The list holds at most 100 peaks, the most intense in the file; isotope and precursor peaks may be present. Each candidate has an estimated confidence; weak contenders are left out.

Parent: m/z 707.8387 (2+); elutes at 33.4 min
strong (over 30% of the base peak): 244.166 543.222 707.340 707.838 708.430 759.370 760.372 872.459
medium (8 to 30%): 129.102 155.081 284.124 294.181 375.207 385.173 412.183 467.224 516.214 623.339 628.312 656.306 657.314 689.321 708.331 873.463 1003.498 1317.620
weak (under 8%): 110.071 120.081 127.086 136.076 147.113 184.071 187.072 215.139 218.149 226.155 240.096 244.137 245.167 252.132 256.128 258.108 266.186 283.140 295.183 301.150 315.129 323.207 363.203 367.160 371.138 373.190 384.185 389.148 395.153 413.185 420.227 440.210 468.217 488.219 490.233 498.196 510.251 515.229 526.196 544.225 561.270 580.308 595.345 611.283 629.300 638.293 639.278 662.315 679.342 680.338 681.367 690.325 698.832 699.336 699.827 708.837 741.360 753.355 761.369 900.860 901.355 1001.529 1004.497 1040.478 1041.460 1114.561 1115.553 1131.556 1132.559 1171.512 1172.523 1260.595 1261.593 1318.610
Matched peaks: 127.086 is a2, 129.102 is y1-H2O, 147.113 is y1, 155.081 is b2, 187.072 is int. GE, 226.155 is y2-H2O, 240.096 is int. EQ-H2O, 244.166 is y2, 245.167 is y2 13C, 256.128 is a3, 258.108 is int. EQ, 284.124 is b3, 315.129 is int. GEQ, 371.138 is int. EQM-H2O, 373.190 is int. QMI, 375.207 is y3, 384.185 is a4, 385.173 is int. PTAD, 389.148 is int. EQM, 395.153 is b4-NH3, 412.183 is b4, 413.185 is b4 13C, 490.233 is y4, 515.229 is a5, 516.214 is int. PTADM, 526.196 is b5-NH3, 543.222 is b5, 544.225 is b5 13C, 561.270 is y5, 628.312 is a6, 638.293 is b6-H2O, 639.278 is b6-NH3, 656.306 is b6, 657.314 is b6 13C, 662.315 is y6, 698.832 is precursor-H2O 2+, 699.336 is precursor-H2O 2+ 13C, 707.838 is precursor 2+, 741.360 is y7-H2O, 753.355 is b7, 759.370 is y7, 760.372 is y7 13C, 761.369 is y7 13C2, 872.459 is y8, 873.463 is y8 13C, 1003.498 is y9, 1004.497 is y9 13C, 1040.478 is b10, 1131.556 is y10, 1132.559 is y10 13C, 1171.512 is b11, 1172.523 is b11 13C, 1260.595 is y11, 1261.593 is y11 13C, 1317.620 is y12
Peptide matches: {"PGEQMIPTADMPK": "confident, 99%"}
Modified residues: none
Precursor error: -0.3 ppm
Explained intensity: 70%
Backbone bonds with an ion: 12 of 12
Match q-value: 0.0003
From protein: Lysine-specific demethylase 9 (RSBN1, Q5VWQ0)
Location: 534-546
Order not fixed by the main ion series: none

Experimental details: Source species: Homo sapiens. Experimental condition: material: cell lysate affinity pull-down. The peptides result from digestion with trypsin. Spectra from Q Exactive Plus, fragmentation method HCD.